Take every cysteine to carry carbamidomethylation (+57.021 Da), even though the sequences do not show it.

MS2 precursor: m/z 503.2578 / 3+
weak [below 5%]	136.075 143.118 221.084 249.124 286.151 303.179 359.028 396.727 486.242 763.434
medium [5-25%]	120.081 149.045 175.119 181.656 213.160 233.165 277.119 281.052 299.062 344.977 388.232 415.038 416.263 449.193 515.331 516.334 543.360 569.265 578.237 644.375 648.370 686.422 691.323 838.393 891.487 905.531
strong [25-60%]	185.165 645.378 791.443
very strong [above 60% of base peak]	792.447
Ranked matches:
* LVAGDTLFLEGCGR | good, 90%
Formula: C65H106N18O21S
Calculated monoisotopic mass: 1506.7501 Da
Error: +1.0 ppm
Source protein: Possible glyoxalase II (Hydroxyacylglutathione hydrolase) (GLX II) (Rv0634c, I6Y4A5)
Position in protein: 159-172
Order taken from the database: L1-V2, A3-L7, G11-G13
Matched peaks: 120.081 [immonium F], 175.119 [y1], 185.165 [a2], 213.160 [b2], 449.193 [y4], 578.237 [y5], 691.323 [y6], 838.393 [y7]
Probably co-isolated: VLFEVLQR, charge 2, m/z 502.30; its peaks: 303.179 [y2], 416.263 [y3], 515.331 [y4], 644.375 [y5], 791.443 [y6]

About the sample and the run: Species sampled: Mycobacterium tuberculosis H37Rv. Cultures induced with anhydrotetracycline 36 h, labelled with azidohomoalanine 12 h; newly synthesized proteins captured on alkyne click-chemistry resin, on-column trypsin digestion; label-free LC-MS/MS on Orbitrap Eclipse. Proteolysis: trypsin. Note that the instrument was Orbitrap Eclipse.